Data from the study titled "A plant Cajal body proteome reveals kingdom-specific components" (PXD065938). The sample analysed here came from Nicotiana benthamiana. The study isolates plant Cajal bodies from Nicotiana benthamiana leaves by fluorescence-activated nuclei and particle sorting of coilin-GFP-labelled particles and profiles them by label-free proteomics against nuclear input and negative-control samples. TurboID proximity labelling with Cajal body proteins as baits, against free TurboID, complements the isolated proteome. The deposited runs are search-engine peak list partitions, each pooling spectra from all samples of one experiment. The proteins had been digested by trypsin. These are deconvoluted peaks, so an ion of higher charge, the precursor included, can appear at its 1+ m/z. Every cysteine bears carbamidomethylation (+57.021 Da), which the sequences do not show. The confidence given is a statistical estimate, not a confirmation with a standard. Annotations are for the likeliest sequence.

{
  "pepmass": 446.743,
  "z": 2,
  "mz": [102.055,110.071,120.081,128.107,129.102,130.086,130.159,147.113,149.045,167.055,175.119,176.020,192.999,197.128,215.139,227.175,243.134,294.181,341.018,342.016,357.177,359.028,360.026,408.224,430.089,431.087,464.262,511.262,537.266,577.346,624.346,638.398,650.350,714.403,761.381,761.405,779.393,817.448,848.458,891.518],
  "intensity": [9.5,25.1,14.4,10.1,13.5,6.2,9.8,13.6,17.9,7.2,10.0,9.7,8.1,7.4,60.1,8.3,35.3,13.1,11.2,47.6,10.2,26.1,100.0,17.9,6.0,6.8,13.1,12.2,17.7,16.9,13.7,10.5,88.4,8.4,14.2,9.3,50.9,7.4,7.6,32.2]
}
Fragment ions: y1+ at 147.11; y2+ at 294.18; y3+ at 408.22; y4+ at 537.27; y5+ at 650.35; y6+ at 779.39; b2+ at 243.13; y1-H2O+ at 129.10; y1-NH3+ at 130.09; y6-H2O+ at 761.38; a2+ at 215.14; LEN internal at 357.18; Imm-E at 102.06; Imm-F at 120.08
Possible sequences:
1. LELENFK (confidence 0.99)
Calculated monoisotopic mass: 891.4702 Da
Share of listed intensity explained: 45%
Bond coverage: 6 of 6
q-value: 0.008
Order not shown by the fragments: none